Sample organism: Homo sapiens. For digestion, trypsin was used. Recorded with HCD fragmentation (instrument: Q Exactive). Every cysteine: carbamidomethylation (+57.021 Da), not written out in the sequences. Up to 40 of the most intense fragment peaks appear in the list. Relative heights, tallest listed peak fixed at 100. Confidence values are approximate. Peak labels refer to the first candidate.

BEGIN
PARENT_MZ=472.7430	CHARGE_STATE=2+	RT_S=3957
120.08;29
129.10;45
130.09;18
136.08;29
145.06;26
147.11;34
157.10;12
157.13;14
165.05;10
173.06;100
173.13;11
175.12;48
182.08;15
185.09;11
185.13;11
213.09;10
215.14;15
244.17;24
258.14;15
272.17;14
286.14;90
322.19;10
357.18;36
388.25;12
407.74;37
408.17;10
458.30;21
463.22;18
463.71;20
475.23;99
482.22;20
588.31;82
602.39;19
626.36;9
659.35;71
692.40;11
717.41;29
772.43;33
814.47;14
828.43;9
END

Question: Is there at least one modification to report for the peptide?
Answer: Yes: carbamylation on the N-terminus.

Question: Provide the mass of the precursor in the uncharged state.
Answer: Subtract 1.00728 from the m/z and multiply the result by 2: 943.471 Da.

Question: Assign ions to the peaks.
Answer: a1+ = 145.06; int(LA-CO) = 157.13; b1+ = 173.06; y1+ = 175.12; int(LA) = 185.13; a2+ = 258.14; b2+ = 286.14; b3+ = 357.18; y4+ = 475.23; y5+ = 588.31; y6+ = 659.35; y7+ = 772.43

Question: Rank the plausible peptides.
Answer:
* [Carbamyl]-ELALGQDR [90%]

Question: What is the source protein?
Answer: D-dopachrome decarboxylase (DDT, P30046), residues 88 to 95 (not unique: other genes encoding it, 1).

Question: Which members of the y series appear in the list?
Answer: y1, y4, y5, y6 and y7.

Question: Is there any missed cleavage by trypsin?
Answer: None.